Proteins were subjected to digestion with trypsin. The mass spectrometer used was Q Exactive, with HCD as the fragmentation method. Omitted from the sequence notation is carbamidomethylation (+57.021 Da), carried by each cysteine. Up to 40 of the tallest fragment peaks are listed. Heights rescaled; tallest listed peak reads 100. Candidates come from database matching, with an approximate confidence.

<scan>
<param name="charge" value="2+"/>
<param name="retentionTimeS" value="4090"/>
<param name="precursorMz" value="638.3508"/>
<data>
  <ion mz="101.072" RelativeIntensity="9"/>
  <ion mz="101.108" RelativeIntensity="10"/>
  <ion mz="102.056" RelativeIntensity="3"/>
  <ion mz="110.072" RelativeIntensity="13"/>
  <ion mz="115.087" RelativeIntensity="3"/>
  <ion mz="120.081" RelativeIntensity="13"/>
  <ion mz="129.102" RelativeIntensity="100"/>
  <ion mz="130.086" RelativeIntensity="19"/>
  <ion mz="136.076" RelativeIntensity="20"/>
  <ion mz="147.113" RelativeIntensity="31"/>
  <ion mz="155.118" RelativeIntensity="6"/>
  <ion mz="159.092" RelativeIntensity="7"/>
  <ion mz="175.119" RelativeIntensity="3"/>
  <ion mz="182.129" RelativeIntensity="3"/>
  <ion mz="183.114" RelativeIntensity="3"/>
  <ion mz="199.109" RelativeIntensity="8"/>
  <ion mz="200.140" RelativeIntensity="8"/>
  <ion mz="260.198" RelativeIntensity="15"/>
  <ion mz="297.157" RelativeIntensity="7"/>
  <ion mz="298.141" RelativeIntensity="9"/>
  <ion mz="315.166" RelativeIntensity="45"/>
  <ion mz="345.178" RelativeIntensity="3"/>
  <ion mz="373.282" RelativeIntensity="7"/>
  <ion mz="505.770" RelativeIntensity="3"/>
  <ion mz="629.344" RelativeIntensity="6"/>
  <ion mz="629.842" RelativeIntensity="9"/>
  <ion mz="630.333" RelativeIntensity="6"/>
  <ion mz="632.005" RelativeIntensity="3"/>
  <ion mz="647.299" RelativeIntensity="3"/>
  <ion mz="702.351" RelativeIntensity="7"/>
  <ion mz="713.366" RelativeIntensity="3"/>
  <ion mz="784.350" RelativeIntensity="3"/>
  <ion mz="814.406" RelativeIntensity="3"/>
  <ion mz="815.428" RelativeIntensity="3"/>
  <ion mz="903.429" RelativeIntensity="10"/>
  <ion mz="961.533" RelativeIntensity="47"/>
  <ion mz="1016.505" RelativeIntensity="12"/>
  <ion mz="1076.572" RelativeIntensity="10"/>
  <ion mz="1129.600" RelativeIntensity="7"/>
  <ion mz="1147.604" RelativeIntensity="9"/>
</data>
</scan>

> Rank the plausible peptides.
KADPSQFELLK (0.99)

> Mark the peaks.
{"imm(Q)": 101.072, "a1": 101.108, "imm(E)": 102.056, "imm(F)": 120.081, "y1-H2O": 129.102, "y1-NH3": 130.086, "y1": 147.113, "b2-H2O": 182.129, "b2-NH3": 183.114, "b2": 200.140, "y2": 260.198, "b3-H2O": 297.157, "b3-NH3": 298.141, "b3": 315.166, "y3": 373.282, "prec-H2O 2+": 629.344, "prec-NH3 2+": 629.842, "internal PSQFEL": 702.351, "b8": 903.429, "y8": 961.533, "b9": 1016.505, "y9": 1076.572, "b10": 1129.600, "y10": 1147.604}

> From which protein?
non-specific serine/threonine protein kinase (NEMVEDRAFT_v1g135493, A7SWM6), residues 3 to 13.

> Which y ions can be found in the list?
y1, y2, y3, y8, y9 and y10.

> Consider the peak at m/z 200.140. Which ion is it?
m/z 200.140 corresponds to b2, i.e. the first 2 residues (KA), charge 1+.